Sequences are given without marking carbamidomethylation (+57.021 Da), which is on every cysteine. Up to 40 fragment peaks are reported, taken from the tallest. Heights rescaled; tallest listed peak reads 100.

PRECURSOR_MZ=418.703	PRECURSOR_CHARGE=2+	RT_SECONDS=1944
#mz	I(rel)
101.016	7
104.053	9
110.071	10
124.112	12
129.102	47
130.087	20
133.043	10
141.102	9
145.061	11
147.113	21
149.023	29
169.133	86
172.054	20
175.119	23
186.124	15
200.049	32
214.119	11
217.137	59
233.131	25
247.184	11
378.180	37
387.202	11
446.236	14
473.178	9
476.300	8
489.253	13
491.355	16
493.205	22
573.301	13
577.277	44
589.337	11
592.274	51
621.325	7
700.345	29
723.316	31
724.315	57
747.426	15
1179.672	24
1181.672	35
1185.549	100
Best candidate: IMVDCAK
Chance of being right: 99%
Other contenders: -
Chemical formula: C34H61N9O11S2; Matched intensity: 30%; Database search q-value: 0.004; Protein match: Dynein-1, subspecies f (Dhc98D, Q9VAV5); Taxon: Drosophila melanogaster; Order not shown by the fragments: C5-A6
Identified fragments: 147.113 (y1+) | 378.180 (y3+) | 493.205 (y4+) | 592.274 (y5+) | 723.316 (y6+) | 129.102 (y1-H2O+) | 130.087 (y1-NH3+) | 217.137 (a2+) | 104.053 (Imm-M) | 133.043 (Imm-C(cam))

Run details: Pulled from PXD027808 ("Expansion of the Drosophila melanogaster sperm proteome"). In terms of species, the sample is from Drosophila melanogaster. Experimental condition: strain: w1118; material: sperm from seminal vesicles; time: 7 days old; medium: cornmeal medium. The protease used was trypsin. Data acquired on Q Exactive.